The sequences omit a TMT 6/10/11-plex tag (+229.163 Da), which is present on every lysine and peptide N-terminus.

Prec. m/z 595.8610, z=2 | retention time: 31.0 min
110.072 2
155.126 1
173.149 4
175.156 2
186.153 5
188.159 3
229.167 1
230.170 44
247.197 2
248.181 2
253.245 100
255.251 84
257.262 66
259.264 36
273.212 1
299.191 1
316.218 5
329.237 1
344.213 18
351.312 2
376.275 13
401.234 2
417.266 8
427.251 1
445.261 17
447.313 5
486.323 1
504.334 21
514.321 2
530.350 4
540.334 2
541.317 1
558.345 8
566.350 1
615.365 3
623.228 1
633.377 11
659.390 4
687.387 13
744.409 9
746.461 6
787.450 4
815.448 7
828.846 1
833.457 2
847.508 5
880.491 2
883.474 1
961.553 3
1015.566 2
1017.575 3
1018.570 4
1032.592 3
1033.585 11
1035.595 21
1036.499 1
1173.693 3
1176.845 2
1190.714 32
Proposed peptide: NTLEGAK
Estimated probability: 99%
Formula: C46[13C]8H93N11[15N]2O16; Precursor mass error: +0.2 ppm; Explained intensity: 39%; Bonds covered: 6 of 6; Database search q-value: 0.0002; Neutral mass: 1189.707 Da
Fragment annotation:
110.072 2 none
155.126 1 none
173.149 4 none
175.156 2 none
186.153 5 none
188.159 3 none
229.167 1 none
230.170 44 whole tag
247.197 2 none
248.181 2 none
253.245 100 none
255.251 84 none
257.262 66 none
259.264 36 none
273.212 1 none
299.191 1 none
316.218 5 a1
329.237 1 none
344.213 18 b1
351.312 2 none
376.275 13 y1
401.234 2 none
417.266 8 a2
427.251 1 b2-H2O
445.261 17 b2
447.313 5 y2
486.323 1 y3-H2O
504.334 21 y3
514.321 2 none
530.350 4 a3
540.334 2 b3-H2O
541.317 1 b3-NH3
558.345 8 b3
566.350 1 none
615.365 3 y4-H2O
623.228 1 none
633.377 11 y4
659.390 4 a4
687.387 13 b4
744.409 9 b5
746.461 6 y5
787.450 4 a6
815.448 7 b6
828.846 1 none
833.457 2 none
847.508 5 y6
880.491 2 none
883.474 1 none
961.553 3 none
1015.566 2 none
1017.575 3 none
1018.570 4 none
1032.592 3 none
1033.585 11 none
1035.595 21 none
1036.499 1 none
1173.693 3 none
1176.845 2 none
1190.714 32 p

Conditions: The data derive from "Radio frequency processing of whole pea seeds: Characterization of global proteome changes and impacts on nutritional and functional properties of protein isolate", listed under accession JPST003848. Origin (species): Lathyrus oleraceus subsp. oleraceus. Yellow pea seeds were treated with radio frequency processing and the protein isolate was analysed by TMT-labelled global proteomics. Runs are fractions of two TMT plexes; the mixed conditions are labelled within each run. Sample details: material: seed protein isolate. The protease here was trypsin. Instrument | Q Exactive.